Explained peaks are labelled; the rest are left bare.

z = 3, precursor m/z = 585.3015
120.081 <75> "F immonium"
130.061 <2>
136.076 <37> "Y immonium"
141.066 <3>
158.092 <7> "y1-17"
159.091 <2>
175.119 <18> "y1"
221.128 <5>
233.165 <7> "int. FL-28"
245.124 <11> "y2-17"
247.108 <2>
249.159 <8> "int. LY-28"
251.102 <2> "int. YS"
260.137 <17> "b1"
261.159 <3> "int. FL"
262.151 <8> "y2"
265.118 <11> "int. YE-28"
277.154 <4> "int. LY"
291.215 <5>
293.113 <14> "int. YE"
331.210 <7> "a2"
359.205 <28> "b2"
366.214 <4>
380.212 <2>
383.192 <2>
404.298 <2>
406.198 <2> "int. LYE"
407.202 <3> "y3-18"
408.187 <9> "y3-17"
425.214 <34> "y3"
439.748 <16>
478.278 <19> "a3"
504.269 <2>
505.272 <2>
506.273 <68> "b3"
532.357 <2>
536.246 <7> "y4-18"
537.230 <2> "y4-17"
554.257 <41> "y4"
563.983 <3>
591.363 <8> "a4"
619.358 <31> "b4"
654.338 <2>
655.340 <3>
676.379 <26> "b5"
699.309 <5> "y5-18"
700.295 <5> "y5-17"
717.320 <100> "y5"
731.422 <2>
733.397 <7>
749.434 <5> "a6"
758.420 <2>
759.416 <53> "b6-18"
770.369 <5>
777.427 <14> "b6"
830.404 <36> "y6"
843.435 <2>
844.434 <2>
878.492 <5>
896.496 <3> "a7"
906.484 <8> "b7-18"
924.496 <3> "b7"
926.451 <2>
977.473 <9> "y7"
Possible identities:
  (itraq4)-DVFLGTFLYEYSR, 99%
Chemical formula: C81[13C]3H120N17[15N]O23 | Calculated mass: 1752.8845 Da | Intensity explained: 90% | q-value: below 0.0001 | From protein: Albumin (Alb, P07724) | Location: 348-360 | Neutral mass: 1752.883 Da | Order not fixed by the main ion series: none

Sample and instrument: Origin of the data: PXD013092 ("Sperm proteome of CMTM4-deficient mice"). organism=Mus musculus. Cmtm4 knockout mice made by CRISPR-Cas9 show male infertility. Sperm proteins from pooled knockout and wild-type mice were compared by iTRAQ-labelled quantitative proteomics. Experimental condition: material: sperm; itraq mix: Cmtm4 knockout and wild type. The proteins underwent trypsin digestion. For these measurements the instrument was Q Exactive.